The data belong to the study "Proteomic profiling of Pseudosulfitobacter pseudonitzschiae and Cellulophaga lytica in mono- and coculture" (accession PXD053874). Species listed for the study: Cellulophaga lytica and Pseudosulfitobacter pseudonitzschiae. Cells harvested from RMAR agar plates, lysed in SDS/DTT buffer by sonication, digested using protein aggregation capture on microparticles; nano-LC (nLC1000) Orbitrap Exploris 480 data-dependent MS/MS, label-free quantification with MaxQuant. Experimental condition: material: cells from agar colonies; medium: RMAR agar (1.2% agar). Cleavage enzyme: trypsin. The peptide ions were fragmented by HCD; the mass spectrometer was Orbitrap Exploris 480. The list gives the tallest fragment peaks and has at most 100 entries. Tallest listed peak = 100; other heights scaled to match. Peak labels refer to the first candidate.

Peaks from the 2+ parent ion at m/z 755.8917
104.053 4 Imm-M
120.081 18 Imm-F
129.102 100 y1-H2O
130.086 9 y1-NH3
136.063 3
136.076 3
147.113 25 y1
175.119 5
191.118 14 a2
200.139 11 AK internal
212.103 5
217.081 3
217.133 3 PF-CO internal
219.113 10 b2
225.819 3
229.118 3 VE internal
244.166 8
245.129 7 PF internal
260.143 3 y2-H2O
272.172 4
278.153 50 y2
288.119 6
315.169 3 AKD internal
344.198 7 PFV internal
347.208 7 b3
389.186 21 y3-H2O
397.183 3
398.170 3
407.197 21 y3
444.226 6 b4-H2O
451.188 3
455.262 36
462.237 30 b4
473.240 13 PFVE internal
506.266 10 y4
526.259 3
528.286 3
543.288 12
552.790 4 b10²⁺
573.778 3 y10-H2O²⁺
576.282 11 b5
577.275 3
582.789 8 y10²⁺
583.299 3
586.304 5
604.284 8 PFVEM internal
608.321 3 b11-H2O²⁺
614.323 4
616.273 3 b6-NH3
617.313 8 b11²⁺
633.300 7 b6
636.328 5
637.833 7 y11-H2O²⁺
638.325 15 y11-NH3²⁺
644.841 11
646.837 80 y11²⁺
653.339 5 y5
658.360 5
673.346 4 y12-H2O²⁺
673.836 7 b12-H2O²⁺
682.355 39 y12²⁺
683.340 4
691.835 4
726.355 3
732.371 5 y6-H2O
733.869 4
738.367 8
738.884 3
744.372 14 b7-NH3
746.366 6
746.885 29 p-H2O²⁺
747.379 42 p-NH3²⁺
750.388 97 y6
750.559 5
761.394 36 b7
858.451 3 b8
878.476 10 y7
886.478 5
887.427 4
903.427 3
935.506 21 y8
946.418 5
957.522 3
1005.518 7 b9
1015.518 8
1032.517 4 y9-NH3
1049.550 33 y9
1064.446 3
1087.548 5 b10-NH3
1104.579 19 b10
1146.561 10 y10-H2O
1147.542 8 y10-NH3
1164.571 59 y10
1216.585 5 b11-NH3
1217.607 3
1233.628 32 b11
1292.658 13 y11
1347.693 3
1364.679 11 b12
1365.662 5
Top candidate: FAKDNGKPFVEMK, high, 99%
Calculated mass: 1509.7650 Da; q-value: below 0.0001; Protein match: cytochrome-c oxidase (Celly_2050, F0RE97); Protein positions: 690-702; Taxon: Cellulophaga lytica; Neutral mass: 1509.769 Da; Order taken from the database: none